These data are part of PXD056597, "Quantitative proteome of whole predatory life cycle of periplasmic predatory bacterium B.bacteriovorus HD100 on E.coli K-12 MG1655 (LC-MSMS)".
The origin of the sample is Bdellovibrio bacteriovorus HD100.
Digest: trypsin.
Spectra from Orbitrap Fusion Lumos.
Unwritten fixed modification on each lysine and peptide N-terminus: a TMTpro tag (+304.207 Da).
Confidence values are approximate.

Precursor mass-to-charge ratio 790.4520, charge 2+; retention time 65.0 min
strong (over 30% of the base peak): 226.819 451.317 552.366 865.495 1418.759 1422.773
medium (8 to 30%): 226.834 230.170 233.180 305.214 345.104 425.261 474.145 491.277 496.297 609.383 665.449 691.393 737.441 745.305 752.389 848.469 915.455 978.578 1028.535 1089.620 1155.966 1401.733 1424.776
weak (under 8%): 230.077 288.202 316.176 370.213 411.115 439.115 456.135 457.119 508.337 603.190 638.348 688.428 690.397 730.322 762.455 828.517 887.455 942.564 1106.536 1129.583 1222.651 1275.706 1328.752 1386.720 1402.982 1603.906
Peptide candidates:
1) GEFNYLTK, probability 0.99
Chemical formula: C61[13C]14H116N12[15N]4O20; Calculated monoisotopic mass: 1578.8903 Da; Bond coverage: 6 of 7; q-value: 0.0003
Ions assigned: y1 (451.317), y2 (552.366), y3 (665.449), y4 (828.517), y5 (942.564), y6 (1089.620), b2 (491.277), b3 (638.348), b4 (752.389), b5 (915.455), b6 (1028.535), b7 (1129.583), a5 (887.455), cleaved tag (305.214)